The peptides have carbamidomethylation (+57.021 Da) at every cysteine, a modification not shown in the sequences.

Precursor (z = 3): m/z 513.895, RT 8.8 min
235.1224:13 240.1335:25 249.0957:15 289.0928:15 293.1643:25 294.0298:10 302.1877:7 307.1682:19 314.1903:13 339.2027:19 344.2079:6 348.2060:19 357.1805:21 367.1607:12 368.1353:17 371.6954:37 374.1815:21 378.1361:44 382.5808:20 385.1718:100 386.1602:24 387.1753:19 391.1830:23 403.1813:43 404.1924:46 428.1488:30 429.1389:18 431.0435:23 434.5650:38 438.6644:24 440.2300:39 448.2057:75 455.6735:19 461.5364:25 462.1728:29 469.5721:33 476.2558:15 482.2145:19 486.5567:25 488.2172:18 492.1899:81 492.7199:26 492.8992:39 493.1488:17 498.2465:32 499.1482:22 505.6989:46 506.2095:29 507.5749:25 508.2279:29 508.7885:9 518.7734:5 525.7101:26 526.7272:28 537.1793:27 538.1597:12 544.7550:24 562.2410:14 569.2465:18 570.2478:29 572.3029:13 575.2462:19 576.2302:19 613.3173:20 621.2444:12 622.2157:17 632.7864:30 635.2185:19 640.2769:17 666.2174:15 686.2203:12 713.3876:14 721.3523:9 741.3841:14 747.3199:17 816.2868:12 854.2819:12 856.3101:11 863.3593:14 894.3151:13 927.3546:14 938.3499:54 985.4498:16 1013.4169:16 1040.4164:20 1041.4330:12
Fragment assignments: y3 +EKD 391.18, y7 927.35, y9++ +PL 569.25, b3 +HQH 403.18, b5 +PL 613.32, b5++ 307.17, b6 +Q 741.38, b9++ +CTM[+15.9949] 575.25, y5-H2O 621.24, y7-CH4SO 863.36, y7-NH3++ 455.67, b2-NH3 249.10, b3-H2O 385.17, b3-NH3 386.16, b8-NH3 985.45, b8-H2O++ 492.72, a6 713.39, prec-NH3+++ 508.23, int(PLQ) 339.20, int(QCTM[+15.9949]) 537.18, int(CTM[+15.9949]E) 538.16, int(PLQCTM[+15.9949]) 747.32
Candidate peptides:
1. HQHPLQCTM[+15.9949]EKD (prob. 0.90)
PTMs: oxidation on M9; Share of listed intensity explained: 25%; Bonds covered: 4 of 11; Species: Caulobacter vibrioides

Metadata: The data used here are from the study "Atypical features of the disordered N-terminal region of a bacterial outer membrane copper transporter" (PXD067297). Source species: Caulobacter vibrioides NA1000. Conditions of this sample: strain: NA1000; medium: PYE. Proteins were proteolysed with trypsin. Source instrument: timsTOF Pro.